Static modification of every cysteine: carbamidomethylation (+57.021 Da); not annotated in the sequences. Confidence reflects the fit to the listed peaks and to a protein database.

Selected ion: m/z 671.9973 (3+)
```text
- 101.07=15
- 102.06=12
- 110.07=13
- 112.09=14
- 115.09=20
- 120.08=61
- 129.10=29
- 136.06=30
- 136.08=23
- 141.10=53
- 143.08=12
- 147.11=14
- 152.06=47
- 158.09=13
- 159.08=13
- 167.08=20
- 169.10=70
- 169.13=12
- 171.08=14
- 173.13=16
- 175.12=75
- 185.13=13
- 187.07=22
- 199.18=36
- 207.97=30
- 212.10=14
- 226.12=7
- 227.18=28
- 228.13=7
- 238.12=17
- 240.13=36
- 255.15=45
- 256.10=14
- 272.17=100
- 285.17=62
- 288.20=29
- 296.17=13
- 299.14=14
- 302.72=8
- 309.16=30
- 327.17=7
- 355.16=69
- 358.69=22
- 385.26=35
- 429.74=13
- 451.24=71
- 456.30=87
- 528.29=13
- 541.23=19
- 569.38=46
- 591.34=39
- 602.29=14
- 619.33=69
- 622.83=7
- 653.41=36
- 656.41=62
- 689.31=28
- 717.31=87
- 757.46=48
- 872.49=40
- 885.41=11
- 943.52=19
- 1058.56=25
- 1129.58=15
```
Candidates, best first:
1) RQPS[+79.9663]PAPAADADTSIAIPR (confidence 0.99)
Elemental formula: C82H137N26O31P | Calculated monoisotopic mass: 2012.9681 Da | Precursor error: +1.0 ppm | Matched intensity: 67% | Species: Neurospora crassa
Fragment assignments: y_1 (175.12), y_2 (272.17), y_3 (385.26), y_4 (456.30), y_5 (569.38), y_6 (656.41), y_7 (757.46), y_8 (872.49), y_9 (943.52), y_10 (1058.56), y_11 (1129.58), b_2 (285.17), b_6 (717.31), b_8 (885.41), y_1-17 (158.09), y_2-17 (255.15), b_4-98 (451.24), b_4-98^2 (226.12), b_6-98 (619.33), b_7-98^2 (358.69), b_9-98^2 (429.74), a_6 (689.31), AA-28 internal (115.09), PA-28 internal (141.10), AA internal (143.08), AD-28 internal (159.08), PA internal (169.10), IA internal (185.13), AD internal (187.07), APA internal (240.13), PAAD internal (355.16), PAADAD internal (541.23), immonium Q (101.07), immonium R-17 (112.09)

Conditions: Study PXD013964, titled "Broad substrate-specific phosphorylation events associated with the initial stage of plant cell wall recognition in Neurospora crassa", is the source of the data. Species sampled: Neurospora crassa. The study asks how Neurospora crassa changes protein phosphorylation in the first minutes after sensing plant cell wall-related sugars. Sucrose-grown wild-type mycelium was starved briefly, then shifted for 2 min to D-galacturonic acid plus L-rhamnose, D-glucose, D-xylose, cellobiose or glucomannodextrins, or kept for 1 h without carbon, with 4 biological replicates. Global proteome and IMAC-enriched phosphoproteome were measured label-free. Digestion of the proteins employed trypsin. Tandem mass spectra were obtained on Q Exactive.